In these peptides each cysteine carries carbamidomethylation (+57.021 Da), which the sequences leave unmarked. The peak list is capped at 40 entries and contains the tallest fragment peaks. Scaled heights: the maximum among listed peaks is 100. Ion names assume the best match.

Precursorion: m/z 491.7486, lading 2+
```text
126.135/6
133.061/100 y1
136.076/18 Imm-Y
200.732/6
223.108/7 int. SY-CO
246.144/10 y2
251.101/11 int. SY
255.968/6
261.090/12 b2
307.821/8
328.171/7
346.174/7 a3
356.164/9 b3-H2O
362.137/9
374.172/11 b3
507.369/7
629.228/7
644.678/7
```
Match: EMILSYLN [probable]
Elemental formula: C44H71N9O14S
Explained intensity: 74%
Cleavages seen: 4 of 7
Protein match: cAMP-activated global transcriptional regulator CRP (crp, P0ACK0)
Location: 59-66
Measured neutral mass: 981.483 Da
Stretches of unproven order: E1-M2, L4-Y6

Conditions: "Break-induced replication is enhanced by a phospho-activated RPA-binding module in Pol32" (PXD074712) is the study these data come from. Organisms in this study: Escherichia coli and Saccharomyces cerevisiae. Conditions of this sample: material: recombinant Trx-Pol32 RBM (aa 248-264) fusion protein expressed in E. coli; treatment: in vitro kinase reaction with TAP-tagged Cdc5. The proteins underwent trypsin digestion. Measured on Orbitrap Exploris 480 (HCD).